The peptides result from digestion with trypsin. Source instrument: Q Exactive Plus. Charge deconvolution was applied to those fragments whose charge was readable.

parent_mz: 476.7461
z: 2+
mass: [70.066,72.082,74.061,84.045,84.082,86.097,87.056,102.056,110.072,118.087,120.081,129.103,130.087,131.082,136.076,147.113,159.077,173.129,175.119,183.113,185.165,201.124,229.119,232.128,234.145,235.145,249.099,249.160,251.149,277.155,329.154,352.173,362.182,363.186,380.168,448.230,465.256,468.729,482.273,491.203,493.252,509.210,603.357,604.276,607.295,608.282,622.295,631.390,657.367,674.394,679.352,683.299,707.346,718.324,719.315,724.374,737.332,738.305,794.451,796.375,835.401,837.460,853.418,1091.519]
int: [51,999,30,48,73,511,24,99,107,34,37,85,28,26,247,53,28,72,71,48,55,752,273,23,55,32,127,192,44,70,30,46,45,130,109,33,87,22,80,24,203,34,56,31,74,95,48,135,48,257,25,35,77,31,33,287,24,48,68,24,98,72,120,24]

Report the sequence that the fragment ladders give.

A precursor at m/z 476.7461 with charge 2+ means a neutral mass of 951.478 Da.

Reading from the C-terminal end, the y series starts at water plus a proton (19.018):
y1 118.087: +99.069 = V
y2 232.128: +114.041 = N
y4 482.273: +250.145 = tentatively H + L/I, order unknown
y 724.374: +242.101 = tentatively N + Q, order unknown
y 853.418: +129.044 = E
The gap from the last y ion to the whole peptide (MH+) is 99.07, which corresponds to V

b ions read from the N-terminal end; the starting point is a proton (1.007):
b2 229.119: +228.112 = tentatively D + L/I, or E + V, or M + P, order unknown
b 608.282: +379.163 = an unresolved gap
b 835.401: +227.119 = tentatively A + R, or L/I + N, or Q + V, order unknown
End of the b ladder to MH+ - H2O: 99.07 = V

Given the precursor mass, the b ion at 608.282 and the y ion at 482.273 break bonds that are 137.06 apart: H
Given the precursor mass, the b ion at 608.282 and the y ion at 232.128 break bonds that are 113.08 apart: L/I

These steps get as far as VE<gap 242.101>HLNV, leaving the gaps open. L stands for leucine or isoleucine, which have the same mass.

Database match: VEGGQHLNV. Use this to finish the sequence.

242.101: GGQ, 242.102 by calculation
The peptide's calculated mass is 951.477 Da.

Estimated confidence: confident, 99%
Assignments: 118.087 y1 +V; 232.128 y2 +N; 482.273 y4 +HL; 724.374 y7 +GGQ; 853.418 y8 +E; 229.119 b2 +VE; 608.282 b6; 835.401 b8 +LN; 707.346 y7-NH3; 201.124 a2; 251.149 int HL; 380.168 int GGQH; 493.252 int QHLN; 72.082 imm. V; 84.045 imm. E-H2O; 86.097 imm. L/I; 87.056 imm. N; 102.056 imm. E; 110.072 imm. H